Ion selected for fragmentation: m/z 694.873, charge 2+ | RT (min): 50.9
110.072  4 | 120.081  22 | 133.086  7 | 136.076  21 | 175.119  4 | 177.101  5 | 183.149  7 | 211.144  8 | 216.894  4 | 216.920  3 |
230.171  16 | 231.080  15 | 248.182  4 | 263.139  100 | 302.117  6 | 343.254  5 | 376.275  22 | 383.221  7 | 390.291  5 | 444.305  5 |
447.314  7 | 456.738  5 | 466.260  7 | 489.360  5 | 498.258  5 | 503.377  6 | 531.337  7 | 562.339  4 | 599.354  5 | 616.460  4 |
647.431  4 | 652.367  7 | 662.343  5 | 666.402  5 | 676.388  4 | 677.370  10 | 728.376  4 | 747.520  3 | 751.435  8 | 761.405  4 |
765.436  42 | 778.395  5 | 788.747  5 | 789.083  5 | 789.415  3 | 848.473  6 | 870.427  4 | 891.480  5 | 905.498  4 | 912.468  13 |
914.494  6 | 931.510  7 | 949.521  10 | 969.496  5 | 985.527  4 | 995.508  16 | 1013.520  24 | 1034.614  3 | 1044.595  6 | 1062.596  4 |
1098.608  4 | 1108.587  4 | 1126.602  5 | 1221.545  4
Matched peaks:
263.139 → y2
343.254 → b1
444.305 → b2
531.337 → b3
765.436 → b5
912.468 → b6
1013.520 → b7
1126.602 → b8
676.388 → b4-H2O
848.473 → b6-CH4SO
949.521 → b7-CH4SO
995.508 → b7-H2O
1108.587 → b8-H2O
985.527 → a7
1098.608 → a8
183.149 → internal IP-CO
211.144 → internal IP
120.081 → imm(F)
136.076 → imm(Y)
230.171 → cleaved tag
ID: [TMT6plex]-LTSYAM[Oxidation]TIPF - high, 99%
Modified residues: a TMT 6/10/11-plex tag on the N-terminus and oxidation on M6; Molecular formula: C62[13C]4H102N11[15N]O18S; Calculated mass: 1387.7260 Da; Backbone bonds with an ion: 7 of 9; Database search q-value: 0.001; Source protein: Trifunctional enzyme subunit alpha, mitochondrial (Hadha, Q64428); Protein positions: 268-277; Taxon: Rattus norvegicus; Measured neutral mass: 1387.731 Da; Peptide ends: one end was not made by the enzyme; Order taken from the database: Y4-A5, P9-F10

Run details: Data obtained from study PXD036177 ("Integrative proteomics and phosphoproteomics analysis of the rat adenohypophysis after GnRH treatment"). Derived from Rattus norvegicus. Sample details: material: adenohypophysis; multiplexed conditions: negative control and GnRH (gonadorelin) treated. Enzyme: trypsin. The fragmentation method was HCD, and the measurements were made on Q Exactive HF.